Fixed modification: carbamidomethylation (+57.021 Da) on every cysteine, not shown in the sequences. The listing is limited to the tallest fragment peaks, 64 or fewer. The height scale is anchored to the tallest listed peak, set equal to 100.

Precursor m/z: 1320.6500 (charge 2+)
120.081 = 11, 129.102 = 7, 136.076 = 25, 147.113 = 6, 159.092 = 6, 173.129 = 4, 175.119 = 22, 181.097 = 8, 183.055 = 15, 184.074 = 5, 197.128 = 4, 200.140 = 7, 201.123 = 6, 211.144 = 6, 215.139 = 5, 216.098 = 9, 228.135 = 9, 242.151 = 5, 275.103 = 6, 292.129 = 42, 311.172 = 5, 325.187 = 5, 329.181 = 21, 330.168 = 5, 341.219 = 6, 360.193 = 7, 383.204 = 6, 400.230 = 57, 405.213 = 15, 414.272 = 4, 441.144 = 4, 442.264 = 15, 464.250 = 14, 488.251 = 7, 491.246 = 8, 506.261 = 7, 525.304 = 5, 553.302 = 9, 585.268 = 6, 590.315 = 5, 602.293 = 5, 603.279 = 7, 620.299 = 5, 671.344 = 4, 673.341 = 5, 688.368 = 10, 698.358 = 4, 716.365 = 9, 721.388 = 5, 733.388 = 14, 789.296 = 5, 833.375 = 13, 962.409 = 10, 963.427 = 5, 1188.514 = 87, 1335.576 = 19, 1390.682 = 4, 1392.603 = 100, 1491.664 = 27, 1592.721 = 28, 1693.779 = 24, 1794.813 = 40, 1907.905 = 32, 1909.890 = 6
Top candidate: YQLTNILTTTVGFPEECCIPQR
P(correct): 90%
PTMs: only the fixed ones | Formula: C115H182N30O37S2 | Monoisotopic mass: 2639.2724 Da | Mass error: +5.0 ppm | Matched intensity: 82% | Cleavages seen: 17 of 21 | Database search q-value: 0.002 | Precursor neutral mass: 2639.285 Da
Explained peaks: 120.081 [Imm-F] | 136.076 [Imm-Y] | 173.129 [internal TV-28] | 175.119 [y(1)] | 197.128 [internal LT-18] | 200.140 [internal NI-28] | 201.123 [internal TV] | 211.144 [internal IP] | 215.139 [internal LT] | 216.098 [internal TN] | 228.135 [internal NI] | 242.151 [internal QL] | 275.103 [b(2)-17] | 292.129 [b(2)] | 311.172 [internal LTN-18] | 329.181 [internal LTN] | 341.219 [internal NIL] | 383.204 [y(3)-17] | 400.230 [y(3)] | 405.213 [b(3)] | 442.264 [internal LTNI] | 488.251 [b(4)-18] | 506.261 [b(4)] | 602.293 [b(5)-18] | 603.279 [b(5)-17] | 620.299 [b(5)] | 673.341 [y(5)] | 716.365 [b(6)-17] | 733.388 [b(6)] | 833.375 [y(6)] | 962.409 [y(7)] | 1188.514 [y(9)] | 1335.576 [y(10)] | 1392.603 [y(11)] | 1491.664 [y(12)] | 1592.721 [y(13)] | 1693.779 [y(14)] | 1794.813 [y(15)] | 1907.905 [y(16)]

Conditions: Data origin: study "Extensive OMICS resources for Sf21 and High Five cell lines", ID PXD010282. Organisms in this study: Spodoptera frugiperda and Trichoplusia ni. Recorded for this sample: strain: Sf21; material: cells; extract: tryptic peptides, high pH reversed-phase prefractionated; method: MaxQuant Andromeda peak list, HCD FTMS. The protease used was trypsin. These are deconvoluted peaks, so an ion of higher charge, the precursor included, can appear at its 1+ m/z.